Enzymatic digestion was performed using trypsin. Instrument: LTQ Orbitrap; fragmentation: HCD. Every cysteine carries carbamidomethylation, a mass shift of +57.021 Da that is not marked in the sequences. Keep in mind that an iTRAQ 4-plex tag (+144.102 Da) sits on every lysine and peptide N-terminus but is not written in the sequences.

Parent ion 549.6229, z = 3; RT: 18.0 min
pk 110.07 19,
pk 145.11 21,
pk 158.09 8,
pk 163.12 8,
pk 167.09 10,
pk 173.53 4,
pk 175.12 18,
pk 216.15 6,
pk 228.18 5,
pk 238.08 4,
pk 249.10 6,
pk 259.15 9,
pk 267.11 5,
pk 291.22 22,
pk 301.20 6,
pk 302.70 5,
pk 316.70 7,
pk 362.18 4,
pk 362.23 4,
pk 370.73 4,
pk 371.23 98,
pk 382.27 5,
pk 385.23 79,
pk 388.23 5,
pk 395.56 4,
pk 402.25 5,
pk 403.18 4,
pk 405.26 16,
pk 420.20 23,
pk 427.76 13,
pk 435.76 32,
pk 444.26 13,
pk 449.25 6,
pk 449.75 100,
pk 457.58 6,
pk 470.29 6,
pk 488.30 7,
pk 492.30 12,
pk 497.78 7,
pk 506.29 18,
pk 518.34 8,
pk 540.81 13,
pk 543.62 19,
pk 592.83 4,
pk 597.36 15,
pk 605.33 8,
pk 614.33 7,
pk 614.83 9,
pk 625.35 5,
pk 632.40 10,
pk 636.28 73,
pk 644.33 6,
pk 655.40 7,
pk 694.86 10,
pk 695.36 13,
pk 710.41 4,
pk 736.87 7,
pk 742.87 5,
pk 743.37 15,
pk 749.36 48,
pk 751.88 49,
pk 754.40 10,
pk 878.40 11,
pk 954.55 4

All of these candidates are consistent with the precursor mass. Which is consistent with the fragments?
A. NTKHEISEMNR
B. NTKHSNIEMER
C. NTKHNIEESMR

A

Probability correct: 99%
Annotation: immonium H 110.07 | cleaved tag 145.11 | y1-NH3 158.09 | y1 175.12 | int. HE-H2O 249.10 | b1 259.15 | int. HE 267.11 | b3 2+ 316.70 | b4 2+ 385.23 | y3-NH3 403.18 | y3 420.20 | b5 2+ 449.75 | b6-NH3 2+ 497.78 | b6 2+ 506.29 | b7-H2O 2+ 540.81 | precursor-H2O 3+ 543.62 | b8-H2O 2+ 605.33 | b8 2+ 614.33 | b8 2+ isotope 614.83 | b3 632.40 | y5 636.28 | y9 2+ 644.33 | y10 2+ 694.86 | y10 2+ isotope 695.36 | b10 2+ 736.87 | y6 749.36 | y7 878.40